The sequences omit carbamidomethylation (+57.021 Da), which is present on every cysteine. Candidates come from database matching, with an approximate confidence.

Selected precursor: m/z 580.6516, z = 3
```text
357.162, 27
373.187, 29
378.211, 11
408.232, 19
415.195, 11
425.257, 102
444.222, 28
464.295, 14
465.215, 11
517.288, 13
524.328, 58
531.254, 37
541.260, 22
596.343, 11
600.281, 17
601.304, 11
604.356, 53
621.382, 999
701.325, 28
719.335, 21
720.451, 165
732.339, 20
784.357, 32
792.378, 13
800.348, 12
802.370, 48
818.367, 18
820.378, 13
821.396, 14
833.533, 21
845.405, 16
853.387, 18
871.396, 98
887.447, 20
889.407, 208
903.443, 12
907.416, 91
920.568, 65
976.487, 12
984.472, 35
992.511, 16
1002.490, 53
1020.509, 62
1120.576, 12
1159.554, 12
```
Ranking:
#1 APFQSSTTSLVPVHLR (0.98)
Chemical formula: C78H126N22O23
Precursor error: -2.1 ppm
Bond coverage: 9 of 15
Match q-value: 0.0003
Source protein: Protein MENT (Ment, Q569E4)
Residues: 287-302
Taxon: Mus musculus
Neutral mass: 1738.933 Da
Peak identities: int PFQ at 373.187 | y3-NH3 at 408.232 | y3 at 425.257 | b4 at 444.222 | y4 at 524.328 | b5 at 531.254 | y11-H2O^2+ at 596.343 | b6-H2O at 600.281 | y5-NH3 at 604.356 | y5 at 621.382 | b7-H2O at 701.325 | b7 at 719.335 | y6 at 720.451 | b8-H2O at 802.370 | b8 at 820.378 | y7 at 833.533 | b9-H2O at 889.407 | b9 at 907.416 | y8 at 920.568 | b10-H2O at 1002.490 | b10 at 1020.509

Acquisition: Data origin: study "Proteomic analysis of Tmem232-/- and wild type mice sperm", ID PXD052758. The sample originates from Mus musculus. Experimental condition: material: sperm from caudal epididymis; time: 8 weeks old; multiplexed genotypes: Tmem232 knockout and wild type. Proteolysis was carried out with trypsin. The mass spectrometer was timsTOF Pro. These are deconvoluted peaks, so an ion of higher charge, the precursor included, can appear at its 1+ m/z.